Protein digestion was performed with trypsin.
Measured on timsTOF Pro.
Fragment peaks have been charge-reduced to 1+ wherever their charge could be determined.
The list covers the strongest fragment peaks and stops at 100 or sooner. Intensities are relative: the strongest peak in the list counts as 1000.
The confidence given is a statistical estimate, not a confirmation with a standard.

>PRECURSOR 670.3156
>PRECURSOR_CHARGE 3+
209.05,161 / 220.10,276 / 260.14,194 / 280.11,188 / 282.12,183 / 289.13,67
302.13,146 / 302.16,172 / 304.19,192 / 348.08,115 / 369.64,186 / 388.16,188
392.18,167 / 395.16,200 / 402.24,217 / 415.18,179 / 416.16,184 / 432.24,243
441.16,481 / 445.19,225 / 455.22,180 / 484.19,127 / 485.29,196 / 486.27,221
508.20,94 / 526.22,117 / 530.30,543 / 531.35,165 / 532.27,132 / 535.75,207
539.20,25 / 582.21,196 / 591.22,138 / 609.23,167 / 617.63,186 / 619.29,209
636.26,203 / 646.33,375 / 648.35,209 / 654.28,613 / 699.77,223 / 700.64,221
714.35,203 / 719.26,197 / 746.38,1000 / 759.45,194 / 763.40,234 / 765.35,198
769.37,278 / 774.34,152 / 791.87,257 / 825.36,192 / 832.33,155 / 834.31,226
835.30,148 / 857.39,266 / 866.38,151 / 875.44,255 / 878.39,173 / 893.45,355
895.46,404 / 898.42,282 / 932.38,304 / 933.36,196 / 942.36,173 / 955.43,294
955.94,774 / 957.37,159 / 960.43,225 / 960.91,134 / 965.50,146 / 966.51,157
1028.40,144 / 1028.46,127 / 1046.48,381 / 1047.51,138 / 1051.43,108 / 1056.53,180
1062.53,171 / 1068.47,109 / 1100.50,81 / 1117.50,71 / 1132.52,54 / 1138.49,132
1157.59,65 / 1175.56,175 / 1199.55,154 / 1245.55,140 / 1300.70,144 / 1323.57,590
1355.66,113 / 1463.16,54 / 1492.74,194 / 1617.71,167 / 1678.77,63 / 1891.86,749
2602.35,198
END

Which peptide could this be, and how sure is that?
#1 VNESSHYDLAFTDVHFK (prob. 99%)

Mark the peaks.
- 746.38: y6
- 1891.86: y16-H2O
- 654.28: b6
- 530.30: y4
- 893.45: y7
- 932.38: b8
- 955.43: y16^2+
- 898.42: y15^2+
- 875.44: y7-H2O
- 636.26: b6-H2O
- 1492.74: y12
- 388.16: int. SHY
- 416.16: int. HYD
- 1175.56: y10-NH3
- 392.18: int. YDL
- 1245.55: b11-H2O
- 1355.66: y11

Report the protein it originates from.
Tripeptidyl-peptidase 2 (Tpp2, Q64514), residues 639 to 655.

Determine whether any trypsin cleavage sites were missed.
It has none.